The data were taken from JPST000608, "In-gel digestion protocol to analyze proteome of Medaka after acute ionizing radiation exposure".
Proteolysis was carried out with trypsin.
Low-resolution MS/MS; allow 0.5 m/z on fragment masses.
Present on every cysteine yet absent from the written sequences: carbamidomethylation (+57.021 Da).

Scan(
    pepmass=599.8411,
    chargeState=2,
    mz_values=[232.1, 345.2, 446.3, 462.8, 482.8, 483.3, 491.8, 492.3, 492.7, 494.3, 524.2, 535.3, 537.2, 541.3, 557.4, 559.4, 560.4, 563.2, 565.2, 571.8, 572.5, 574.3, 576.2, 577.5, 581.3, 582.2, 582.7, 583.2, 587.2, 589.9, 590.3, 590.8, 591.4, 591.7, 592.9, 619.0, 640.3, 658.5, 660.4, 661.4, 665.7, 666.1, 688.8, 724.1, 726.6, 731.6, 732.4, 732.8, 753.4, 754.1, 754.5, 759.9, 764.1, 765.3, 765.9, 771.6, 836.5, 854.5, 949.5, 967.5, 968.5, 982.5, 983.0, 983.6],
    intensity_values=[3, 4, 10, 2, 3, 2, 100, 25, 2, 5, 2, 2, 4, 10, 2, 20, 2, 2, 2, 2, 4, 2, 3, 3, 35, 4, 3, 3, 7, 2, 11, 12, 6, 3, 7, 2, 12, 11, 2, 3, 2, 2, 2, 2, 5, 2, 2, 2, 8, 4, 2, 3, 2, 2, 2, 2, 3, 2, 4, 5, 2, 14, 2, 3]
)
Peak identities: 232.1 -> y2; 345.2 -> y3; 446.3 -> y4; 491.8 -> y9^2; 541.3 -> b5; 559.4 -> y5; 560.4 -> y5 M+1; 590.8 -> prec-H2O^2; 640.3 -> b6; 658.5 -> y6; 753.4 -> b7; 771.6 -> y7; 836.5 -> b8-H2O; 949.5 -> b9-H2O; 967.5 -> b9; 968.5 -> b9 M+1; 982.5 -> y9
Putative peptide: TDPNLVLTLGR
Probability correct: 99%
Close rivals: none close
Mass error: -3.4 ppm; Intensity explained: 54%; Cleavages seen: 7 of 10; Measured neutral mass: 1197.668 Da; Stretches of unproven order: T1-D2, P3-N4, G10-R11